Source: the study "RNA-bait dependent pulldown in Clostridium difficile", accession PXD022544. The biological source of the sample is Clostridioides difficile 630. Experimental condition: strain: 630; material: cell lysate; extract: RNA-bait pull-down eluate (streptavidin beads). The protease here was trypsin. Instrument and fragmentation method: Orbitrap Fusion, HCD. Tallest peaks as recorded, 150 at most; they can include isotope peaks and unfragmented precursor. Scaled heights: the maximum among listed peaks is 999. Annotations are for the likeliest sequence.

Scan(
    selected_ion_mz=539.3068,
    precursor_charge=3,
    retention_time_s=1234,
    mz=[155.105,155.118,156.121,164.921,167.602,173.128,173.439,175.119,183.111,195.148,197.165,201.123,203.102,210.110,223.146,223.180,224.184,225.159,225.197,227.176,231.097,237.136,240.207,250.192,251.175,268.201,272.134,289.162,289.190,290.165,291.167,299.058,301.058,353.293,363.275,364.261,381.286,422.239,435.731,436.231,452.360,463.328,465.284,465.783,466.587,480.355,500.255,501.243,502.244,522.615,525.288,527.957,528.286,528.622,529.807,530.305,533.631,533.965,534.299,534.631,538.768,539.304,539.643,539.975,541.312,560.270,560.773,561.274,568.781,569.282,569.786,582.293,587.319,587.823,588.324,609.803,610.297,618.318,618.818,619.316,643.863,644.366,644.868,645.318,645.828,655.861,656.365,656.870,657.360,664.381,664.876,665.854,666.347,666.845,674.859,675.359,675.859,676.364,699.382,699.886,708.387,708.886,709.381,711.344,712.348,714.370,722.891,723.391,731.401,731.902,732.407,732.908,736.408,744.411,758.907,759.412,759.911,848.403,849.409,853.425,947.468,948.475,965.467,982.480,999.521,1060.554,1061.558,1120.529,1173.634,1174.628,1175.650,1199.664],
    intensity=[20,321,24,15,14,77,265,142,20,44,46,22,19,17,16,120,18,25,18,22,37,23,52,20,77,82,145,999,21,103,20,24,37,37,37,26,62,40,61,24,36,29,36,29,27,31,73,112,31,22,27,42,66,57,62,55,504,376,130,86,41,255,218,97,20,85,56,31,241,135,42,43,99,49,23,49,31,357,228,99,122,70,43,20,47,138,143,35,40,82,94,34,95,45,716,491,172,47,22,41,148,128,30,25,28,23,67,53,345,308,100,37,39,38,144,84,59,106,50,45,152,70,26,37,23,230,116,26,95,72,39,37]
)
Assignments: y1 (175.119) | y2 (289.162) | y4 (501.243) | y7 2+ (435.731) | y8 2+ (500.255) | y9 2+ (568.781) | y10 2+ (618.318) | y11 2+ (674.859) | y12 2+ (731.401) | b1 (155.118) | b2 (268.201) | b3 (381.286) | b4 (480.355) | b11 2+ (664.381) | y2-NH3 (272.134) | y7-NH3 (853.425) | y9-NH3 2+ (560.270) | y10-NH3 2+ (609.803) | y11-H2O 2+ (665.854) | y11-NH3 2+ (666.347) | y12-NH3 2+ (722.891) | b2-H2O (250.192) | b2-NH3 (251.175) | b3-H2O (363.275) | b3-NH3 (364.261) | b4-NH3 (463.328) | b7-NH3 2+ (422.239) | b11-NH3 2+ (655.861) | a2 (240.207) | a3 (353.293) | a4 (452.360) | parent-NH3 3+ (533.631) | parent 3+ (539.304) | int. LI (227.176) | int. VH (237.136) | b1 M+1 (156.121) | y2 M+1 (290.165) | y2 M+2 (291.167) | y7 2+ M+1 (436.231) | y4 M+1 (502.244) | parent-NH3 3+ M+1 (533.965) | parent-NH3 3+ M+2 (534.299) | parent-NH3 3+ M+3 (534.631) | parent 3+ M+1 (539.643) | parent 3+ M+2 (539.975) | y9-NH3 2+ M+1 (560.773) | y9-NH3 2+ M+2 (561.274) | y9 2+ M+1 (569.282) | y9 2+ M+2 (569.786) | y10 2+ M+1 (618.818) | y10 2+ M+2 (619.316) | b11-NH3 2+ M+1 (656.365) | b11-NH3 2+ M+2 (656.870) | y11-NH3 2+ M+1 (666.845) | y11 2+ M+1 (675.359) | y11 2+ M+2 (675.859) | y11 2+ M+3 (676.364) | y12-NH3 2+ M+1 (723.391) | y12 2+ M+1 (731.902) | y12 2+ M+2 (732.407) | y12 2+ M+3 (732.908)
Possible identities: {"[Delta:H(2)C(2)]-KLIVHENVRPDNR": "90%"}
Mods: an acetaldehyde adduct on the N-terminus | Calculated mass: 1614.8954 Da | Error: +1.9 ppm | Matched intensity: 69% | Bond coverage: 9 of 12 | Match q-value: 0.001 | Protein: Polyribonucleotide nucleotidyltransferase (pnp, Q18BI4) | Location: 309-321